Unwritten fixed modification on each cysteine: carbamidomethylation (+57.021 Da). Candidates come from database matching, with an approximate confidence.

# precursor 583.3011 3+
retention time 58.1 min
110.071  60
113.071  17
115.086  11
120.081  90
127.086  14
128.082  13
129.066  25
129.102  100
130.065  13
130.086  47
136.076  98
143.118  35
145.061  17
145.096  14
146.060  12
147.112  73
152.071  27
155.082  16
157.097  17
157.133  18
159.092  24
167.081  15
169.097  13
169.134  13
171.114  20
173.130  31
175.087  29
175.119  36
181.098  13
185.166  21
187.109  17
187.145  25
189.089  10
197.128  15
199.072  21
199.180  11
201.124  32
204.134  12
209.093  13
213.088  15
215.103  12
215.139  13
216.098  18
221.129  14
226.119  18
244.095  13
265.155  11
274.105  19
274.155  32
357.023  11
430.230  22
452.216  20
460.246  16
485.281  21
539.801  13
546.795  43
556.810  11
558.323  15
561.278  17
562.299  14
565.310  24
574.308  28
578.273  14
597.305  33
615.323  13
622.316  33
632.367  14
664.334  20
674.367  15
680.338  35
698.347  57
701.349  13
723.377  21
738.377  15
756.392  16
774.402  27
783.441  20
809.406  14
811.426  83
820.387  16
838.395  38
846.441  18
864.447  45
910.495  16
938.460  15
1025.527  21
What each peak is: 147.112 = y1 +K | 452.216 = y4 +GM(ox)T | 565.310 = y5 +I | 622.316 = y6 +G | 723.377 = y7 +T | 838.395 = y8 +D | 597.305 = b5 | 698.347 = b6 +T | 811.426 = b7 +I | 910.495 = b8 +V | 1025.527 = b9 +D | 129.102 = y1-18 | 130.086 = y1-17 | 558.323 = y6-64 | 774.402 = y8-64 | 820.387 = y8-18 | 674.367 = y13-18^2 | 680.338 = b6-18 | 199.072 = a2 | 274.105 = int(DTG)
Match: (pyro)-QDRTLTIVDTGIGM(ox)TK
Reliability: 99%
Modified residues: cyclisation to pyroglutamate on the N-terminus and oxidation on M14; Chemical formula: C73H126N20O27S; Calculated mass: 1746.8822 Da; Precursor mass error: -0.4 ppm; Neutral mass: 1746.881 Da; Order taken from the database: Q1-L5, G13-T15

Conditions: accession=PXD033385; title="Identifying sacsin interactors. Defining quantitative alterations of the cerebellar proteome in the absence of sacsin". Organisms in this study: Homo sapiens and Mus musculus. Mouse cerebellum lysed in 8 M urea, in-solution trypsin digestion, label-free nLC-ESI-MS/MS on Orbitrap Exploris 480; sacsin immunoprecipitation eluates from differentiated SH-SY5Y cells analysed on Q Exactive HF. The sample: strain: C57BL/6; material: cerebellum; genotype: wild type; extract: whole tissue lysate (8 M urea); method: Orbitrap Exploris 480. The protein sample was treated with trypsin for digestion. How were the ions fragmented? By HCD.